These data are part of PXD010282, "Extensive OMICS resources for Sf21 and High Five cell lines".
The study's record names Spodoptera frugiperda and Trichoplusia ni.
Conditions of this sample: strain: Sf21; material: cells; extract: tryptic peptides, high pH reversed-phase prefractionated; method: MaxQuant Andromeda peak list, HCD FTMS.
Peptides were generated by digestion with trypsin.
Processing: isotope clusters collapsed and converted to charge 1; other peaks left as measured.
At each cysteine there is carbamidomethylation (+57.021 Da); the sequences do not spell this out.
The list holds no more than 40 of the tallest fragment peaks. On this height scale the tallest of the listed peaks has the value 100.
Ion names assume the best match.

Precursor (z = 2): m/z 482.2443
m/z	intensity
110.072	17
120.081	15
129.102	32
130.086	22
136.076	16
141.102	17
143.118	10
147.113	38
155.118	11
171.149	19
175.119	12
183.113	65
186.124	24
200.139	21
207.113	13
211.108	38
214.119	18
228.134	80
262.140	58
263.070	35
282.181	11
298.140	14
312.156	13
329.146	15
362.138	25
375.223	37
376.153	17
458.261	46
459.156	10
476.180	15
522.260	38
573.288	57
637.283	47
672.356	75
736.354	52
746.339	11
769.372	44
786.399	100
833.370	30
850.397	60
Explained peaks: {"y7-CH4SO": 786.399, "b2": 228.134, "y6-CH4SO": 672.356, "y7": 850.397, "y2": 262.140, "y5-CH4SO": 573.288, "y6": 736.354, "y5": 637.283, "y4-CH4SO": 458.261, "y4": 522.260, "y1": 147.113, "b2-NH3": 211.108, "y3": 375.223, "DM[Oxidation] internal": 263.070, "y1-H2O": 129.102, "y7-NH3": 833.370, "VDM[Oxidation] internal": 362.138, "NV-CO internal": 186.124, "y1-NH3": 130.086, "a2": 200.139, "NV internal": 214.119, "DM[Oxidation]L internal": 376.153, "NVD internal": 329.146, "NVDM[Oxidation] internal": 476.180}
Likeliest peptide: INVDM[Oxidation]LDK
Chance of being right: 99%
Precursor mass error: -0.2 ppm
Bonds covered: 7 of 7
Residues the ladder does not order: none